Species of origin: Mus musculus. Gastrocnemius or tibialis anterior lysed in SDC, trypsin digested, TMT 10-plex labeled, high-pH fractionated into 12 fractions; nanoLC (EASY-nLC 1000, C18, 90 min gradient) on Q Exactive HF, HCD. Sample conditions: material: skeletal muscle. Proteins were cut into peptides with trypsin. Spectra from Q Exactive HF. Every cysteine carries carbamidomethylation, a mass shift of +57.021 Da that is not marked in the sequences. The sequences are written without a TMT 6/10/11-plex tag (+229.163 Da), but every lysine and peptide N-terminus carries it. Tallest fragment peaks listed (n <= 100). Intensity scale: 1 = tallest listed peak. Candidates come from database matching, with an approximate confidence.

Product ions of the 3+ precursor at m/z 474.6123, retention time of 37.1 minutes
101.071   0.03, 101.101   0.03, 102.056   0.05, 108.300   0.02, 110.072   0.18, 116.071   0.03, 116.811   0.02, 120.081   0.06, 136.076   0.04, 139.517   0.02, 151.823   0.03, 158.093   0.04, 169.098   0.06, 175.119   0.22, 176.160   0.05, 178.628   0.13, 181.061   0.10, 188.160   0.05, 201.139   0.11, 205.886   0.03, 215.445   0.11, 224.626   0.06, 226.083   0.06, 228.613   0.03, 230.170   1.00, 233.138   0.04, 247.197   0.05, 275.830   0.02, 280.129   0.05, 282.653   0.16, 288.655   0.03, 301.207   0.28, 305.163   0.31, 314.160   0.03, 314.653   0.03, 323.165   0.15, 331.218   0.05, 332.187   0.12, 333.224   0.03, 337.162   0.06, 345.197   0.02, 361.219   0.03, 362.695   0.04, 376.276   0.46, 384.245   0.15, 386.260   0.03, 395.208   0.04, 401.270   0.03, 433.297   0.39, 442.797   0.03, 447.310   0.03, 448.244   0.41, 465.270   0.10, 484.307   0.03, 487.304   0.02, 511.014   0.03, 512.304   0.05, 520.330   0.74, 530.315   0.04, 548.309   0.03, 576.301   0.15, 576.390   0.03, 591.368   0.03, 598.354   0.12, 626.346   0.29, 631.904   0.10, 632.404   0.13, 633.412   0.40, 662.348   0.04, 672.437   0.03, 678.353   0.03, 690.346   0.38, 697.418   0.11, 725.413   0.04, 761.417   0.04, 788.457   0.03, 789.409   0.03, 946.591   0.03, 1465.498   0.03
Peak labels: 376.276 is y_1 +K; 433.297 is y_2 +G; 520.330 is y_3 +S; 633.412 is y_4 +L; 301.207 is b_1 +A; 448.244 is b_2 +M(ox); 576.301 is b_3 +Q; 690.346 is b_4 +N; 789.409 is b_5 +V; 384.245 is b_2-CH4SO; 512.304 is b_3-CH4SO; 626.346 is b_4-CH4SO; 725.413 is b_5-CH4SO; 548.309 is a_3; 662.348 is a_4; 761.417 is a_5; 101.071 is immonium Q; 230.170 is tag ion
Potential peptides:
#1 AM(ox)QNVLSGK 99%
PTMs: oxidation on M2; Calculated mass: 1420.8114 Da; Precursor mass error: +2.6 ppm; Neutral mass: 1420.815 Da; Residues whose order the peaks leave open: none